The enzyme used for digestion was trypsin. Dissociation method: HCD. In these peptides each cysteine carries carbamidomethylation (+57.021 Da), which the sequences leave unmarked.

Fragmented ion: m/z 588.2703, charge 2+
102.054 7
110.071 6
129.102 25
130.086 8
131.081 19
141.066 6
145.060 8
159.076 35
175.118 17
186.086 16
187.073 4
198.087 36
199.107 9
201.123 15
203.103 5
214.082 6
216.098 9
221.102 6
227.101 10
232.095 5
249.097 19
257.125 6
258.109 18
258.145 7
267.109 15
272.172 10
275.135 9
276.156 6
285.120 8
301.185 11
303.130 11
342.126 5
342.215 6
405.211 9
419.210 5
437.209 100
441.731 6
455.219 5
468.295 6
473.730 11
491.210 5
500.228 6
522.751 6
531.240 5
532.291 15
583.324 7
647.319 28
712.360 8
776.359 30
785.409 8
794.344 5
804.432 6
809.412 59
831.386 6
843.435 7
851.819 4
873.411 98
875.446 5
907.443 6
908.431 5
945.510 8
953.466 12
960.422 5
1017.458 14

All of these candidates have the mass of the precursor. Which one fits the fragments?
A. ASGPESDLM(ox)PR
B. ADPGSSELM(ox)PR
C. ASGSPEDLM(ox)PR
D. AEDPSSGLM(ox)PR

C

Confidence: very high
Explained peaks:
102.05  imm(E)
131.08  a2+
141.07  b2-H2O+
145.06  int SG
159.08  b2+
175.12  y1+
198.09  b3-H2O+
199.11  int PE-CO
214.08  int SGS-H2O
216.10  b3+
227.10  int PE
232.10  int SGS
272.17  y2+
275.14  a4+
285.12  b4-H2O+
303.13  b4+
405.21  y7-CH4SO++
419.21  y3+
437.21  y7++
468.30  y4-CH4SO+
500.23  y9-H2O++
532.29  y4+
583.32  y5-CH4SO+
647.32  y5+
712.36  y6-CH4SO+
776.36  y6+
809.41  y7-CH4SO+
873.41  y7+
953.47  y9-CH4SO+
1017.46  y9+